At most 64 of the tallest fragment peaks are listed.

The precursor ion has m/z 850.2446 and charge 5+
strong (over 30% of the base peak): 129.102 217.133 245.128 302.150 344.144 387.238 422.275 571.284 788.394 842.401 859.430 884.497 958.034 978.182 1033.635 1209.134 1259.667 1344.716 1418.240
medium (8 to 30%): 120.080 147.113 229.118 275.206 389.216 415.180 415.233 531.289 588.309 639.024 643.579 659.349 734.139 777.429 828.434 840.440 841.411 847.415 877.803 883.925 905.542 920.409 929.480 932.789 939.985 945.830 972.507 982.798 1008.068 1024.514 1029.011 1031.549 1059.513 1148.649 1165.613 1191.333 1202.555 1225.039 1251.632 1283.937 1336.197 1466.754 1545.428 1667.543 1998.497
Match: QFLQAAEAIDDIPFGITSNSDVFSKYQLDKDGVVLFKK, almost certain, 99%
PTMs: none
Precursor error: +0.7 ppm
Species: Homo sapiens
Observed mass: 4246.187 Da
Peak annotations: y1 = 147.113; y2 = 275.206; y3 = 422.275; y8 = 905.542; y9 = 1033.635; y10 = 1148.649; y15^2 = 884.497; y16^2 = 958.034; y16^3 = 639.024; y20^2 = 1165.613; y21^2 = 1209.134; y22^2 = 1259.667; y23^3 = 877.803; y24^2 = 1344.716; y25^2 = 1418.240; y25^3 = 945.830; y26^2 = 1466.754; y26^3 = 978.182; b3 = 389.216; b5 = 588.309; b6 = 659.349; b7 = 788.394; b8 = 859.430; b9 = 972.507; b11 = 1202.555; y1-H2O = 129.102; y24-NH3^2 = 1336.197; b5-NH3 = 571.284; b8-H2O = 841.411; b8-NH3 = 842.401; PF-CO internal = 217.133; ID internal = 229.118; PF internal = 245.128; PFG internal = 302.150; IDD internal = 344.144; AIDD internal = 415.180; IPFG internal = 415.233; F immonium = 120.080

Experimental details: The specimen is from Homo sapiens. Conditions of this sample: clinical group: histologically normal; time: fetal; material: testis; extract: basic reversed-phase peptide fractionation; method: basic reversed-phase fractionation, LTQ Orbitrap Elite; fraction: 01. Proteins were proteolysed with trypsin. Fragmentation was done with HCD.